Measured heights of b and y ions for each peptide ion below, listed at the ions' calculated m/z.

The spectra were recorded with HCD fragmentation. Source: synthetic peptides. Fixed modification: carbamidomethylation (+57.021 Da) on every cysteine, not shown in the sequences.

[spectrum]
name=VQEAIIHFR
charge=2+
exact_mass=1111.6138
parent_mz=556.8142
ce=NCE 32
        mz   Relative assignment
  1013.553          5         y8
   885.494        100         y7
   756.452         41         y6
   685.414         21         y5
   572.330         31         y4
   541.298          1         b5
   507.280          5       y8++
   459.246         22         y3
   443.251          2       y7++
   428.214          6         b4
   378.729          2       y6++
   357.177         11         b3
   322.187          7         y2
   286.669          1       y4++
   228.134         33         b2
   175.119         10         y1

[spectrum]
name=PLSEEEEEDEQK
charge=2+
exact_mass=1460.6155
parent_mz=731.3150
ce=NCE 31
        mz   Relative assignment
  1364.570         21        y11
  1315.517          1        b11
  1251.486        100        y10
  1187.459          4        b10
  1164.454         17         y9
  1058.416          8         b9
  1035.411         23         y8
   943.389          4         b8
   906.369         20         y7
   814.346          6         b7
   777.326         15         y6
   685.304          7         b6
   682.789          2      y11++
   648.284         13         y5
   556.261          9         b5
   519.241         13         y4
   427.219         12         b4
   404.214         11         y3
   298.176         22         b3
   275.171         14         y2
   211.144         56         b2
   147.113          9         y1

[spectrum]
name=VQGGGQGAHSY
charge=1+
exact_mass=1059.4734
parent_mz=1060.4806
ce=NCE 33
        mz   Relative assignment
   961.412          9        y10
   879.407         42        b10
   833.354         74         y9
   792.375         88         b9
   776.332         16         y8
   719.311         17         y7
   655.316         26         b8
   584.279          8         b7
   534.231         47         y5
   527.257         12         b6
   477.209          8         y4
   406.172        100         y3
   228.134         11         b2

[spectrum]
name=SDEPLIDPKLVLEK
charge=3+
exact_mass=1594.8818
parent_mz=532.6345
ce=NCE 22
        mz   Relative assignment
   826.540          3         y7
   770.357          3         b7
   754.932          7      y13++
   697.419         33      y12++
   655.330          2         b6
   632.897        100      y11++
   584.371          7      y10++
   542.246          1         b5
   527.829          5       y9++
   471.287          8       y8++
   413.773         37       y7++
   332.109         18         b3
   203.066         30         b2
   147.113          1         y1

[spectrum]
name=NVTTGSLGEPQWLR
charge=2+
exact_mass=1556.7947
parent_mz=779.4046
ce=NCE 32
        mz   Relative assignment
  1344.691         63        y12
  1243.643         50        y11
  1142.595         62        y10
  1085.574         28         y9
   998.542         30         y8
   885.458         94         y7
   828.436         13         y6
   699.394        100         y5
   673.352          2         b7
   602.341          1         y4
   560.267          4         b6
   474.282          7         y3
   473.235          2         b5
   416.214          2         b4
   315.166         15         b3
   288.203          6         y2
   214.119         43         b2
   175.119         15         y1

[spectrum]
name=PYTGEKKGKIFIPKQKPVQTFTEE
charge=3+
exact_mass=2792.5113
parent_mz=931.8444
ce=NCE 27
        mz   Relative assignment
  1431.748         27        y12
  1362.778         20        b12
  1348.737          2      y23++
  1334.695          3        y11
  1323.736          2      b23++
  1267.205          9      y22++
  1259.215          6      b22++
  1249.694          4        b11
  1216.681          5      y21++
  1208.691         12      b21++
  1206.600          2        y10
  1135.157          7      b20++
  1123.649          3      y19++
  1084.633         16      b19++
  1059.602          4      y18++
  1020.604          9      b18++
   995.554          4      y17++
   989.541          5         b9
   950.447         10         y8
   922.543         17      b16++
   858.496          6      b15++
   804.425          4         b7
   794.466          6      b14++
   772.920          2      y13++
   754.325          3         y6
   730.419          4      b13++
   716.378         27      y12++
   681.893        100      b12++
   676.330          6         b6
   626.267          4         y5
   625.351         10      b11++
   551.816         10      b10++
   548.235          4         b5
   525.219          5         y4
   495.274          1       b9++
   378.151         12         y3
   362.171          8         b3
   277.103          7         y2
   261.123         16         b2
   148.060          4         y1

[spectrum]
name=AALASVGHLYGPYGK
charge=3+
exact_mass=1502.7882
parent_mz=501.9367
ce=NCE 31
        mz   Relative assignment
  1248.637          2        y12
  1177.600          5        y11
  1090.568          4        y10
   991.500         26         y9
   934.478          9         y8
   797.419         24         y7
   716.883          7      y14++
   684.335         33         y6
   681.364         41      y13++
   624.822        100      y12++
   589.304         73      y11++
   545.788         18      y10++
   521.272         27         y5
   496.253         30       y9++
   467.743         17       y8++
   464.250         10         y4
   367.198          4         y3
   327.203          3         b4
   256.166         22         b3
   204.134         25         y2
   147.113          7         y1
   143.081         33         b2

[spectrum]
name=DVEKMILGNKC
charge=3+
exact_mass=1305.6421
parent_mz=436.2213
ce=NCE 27
        mz   Relative assignment
   835.416         11         y7
   716.365         47         b6
   704.376         10         y6
   603.281         47         b5
   591.292         46         y5
   546.781         26       y9++
   482.259          6       y8++
   478.208        100         y4
   472.240         15         b4
   421.186         10         y3
   344.145          8         b3
   307.143         22         y2
   296.150         12       y5++
   239.608          4       y4++
   215.103         18         b2
   179.048         18         y1

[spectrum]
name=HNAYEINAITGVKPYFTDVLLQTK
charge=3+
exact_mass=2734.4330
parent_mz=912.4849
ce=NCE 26
        mz   Relative assignment
  1709.947         12        y15
  1324.715        100        y11
  1299.694         47      y23++
  1283.638         53        b12
  1242.673         59      y22++
  1207.154         29      y21++
  1184.569         18        b11
  1125.623         24      y20++
  1067.534         24      b19++
  1061.101         18      y19++
  1026.500         18         b9
  1004.559         18      y18++
   947.538         12      y17++
   855.477         12      y15++
   726.909         24      y12++
   564.278         12      b10++
   489.303         12         y4
   457.212         18       b8++
   376.219         24         y3
   323.146         24         b3
   252.109         65         b2
   248.160         18         y2

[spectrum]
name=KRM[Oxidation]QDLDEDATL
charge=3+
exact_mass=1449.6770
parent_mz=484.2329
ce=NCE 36
        mz   Relative assignment
  1147.505          7         b9
   903.435         14         b7
   788.408         12         b6
   776.367          6         y7
   675.324         24         b5
   609.775          8      b10++
   574.256         74       b9++
   560.297          4         b4
   516.743         21       b8++
   452.221         61       b7++
   394.708         13       b6++
   338.166         20       b5++
   233.150         35         y2
   132.102        100         y1

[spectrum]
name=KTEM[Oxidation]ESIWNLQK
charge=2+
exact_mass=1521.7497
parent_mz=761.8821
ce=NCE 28
        mz   Relative assignment
  1394.662         48        y11
  1376.651         44        b11
  1293.614         16        y10
  1248.593         80        b10
  1164.572         36         y9
  1135.509         92         b9
  1021.466         64         b8
  1017.536         32         y8
   888.494         60         y7
   835.387        100         b7
   801.462         28         y6
   722.303          8         b6
   697.835         16      y11++
   688.378         84         y5
   635.271         16         b5
   624.800         40      b10++
   568.258         36       b9++
   506.228         12         b4
   502.298         60         y4
   388.255         64         y3
   359.193         16         b3
   275.171         92         y2
   230.150         28         b2
   147.113         80         y1

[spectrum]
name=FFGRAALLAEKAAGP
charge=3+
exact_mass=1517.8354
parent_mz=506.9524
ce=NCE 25
        mz   Relative assignment
  1076.589          3        b10
   947.546          4         b9
   876.509         20         b8
   869.509          1         y9
   763.425         81         b7
   756.425         21         y8
   702.393          7      b14++
   686.391         33      y14++
   673.883         10      b13++
   650.341         23         b6
   643.341        100         y7
   638.364          5      b12++
   612.857         74      y13++
   584.346          5      y12++
   572.304         49         y6
   538.798          1      b10++
   508.267          3         b4
   506.295          2      y11++
   474.277          4       b9++
   443.261         20         y5
   438.758         15       b8++
   435.258          1       y9++
   382.216         24       b7++
   378.716         20       y8++
   325.674          9       b6++
   322.174         19       y7++
   315.166          4         y4
   295.144          8         b2
   244.129          2         y3
   173.092         20         y2
   116.071         19         y1

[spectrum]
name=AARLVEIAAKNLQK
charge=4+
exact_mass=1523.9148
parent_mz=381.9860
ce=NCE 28
        mz   Relative assignment
   885.552          2         y8
   824.499          3         b8
   772.468         28         y7
   753.462          9         b7
   701.430         27         y6
   640.378         68         b6
   630.393         23         y5
   569.341         20      b11++
   557.335          2      y10++
   511.335         44         b5
   507.801         14       y9++
   502.298         27         y4
   485.300         31     y13+++
   461.621         10     y12+++
   443.279         34       y8++
   412.267         31         b4
   388.255          7         y3
   386.737        100       y7++
   377.235          2       b7++
   351.219         36       y6++
   320.692          6       b6++
   315.700         14       y5++
   299.183         27         b3
   295.855          2      y8+++
   275.171          7         y2
   256.171          6       b5++
   206.637          2       b4++
   150.095          3       b3++
   147.113         24         y1
   143.081         13         b2

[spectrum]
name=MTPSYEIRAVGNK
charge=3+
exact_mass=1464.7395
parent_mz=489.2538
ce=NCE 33
        mz   Relative assignment
  1136.606         24        y10
  1049.574         20         y9
   886.510         14         y8
   757.468         11         y7
   667.857          8      y12++
   644.384          7         y6
   617.333        100      y11++
   568.807         66      y10++
   525.291         25       y9++
   488.283          4         y5
   443.759          4       y8++
   417.246          5         y4
   379.238         11       y7++
   330.148          5         b3
   318.177         10         y3
   261.156          5         y2
   233.095         25         b2
   147.113         15         y1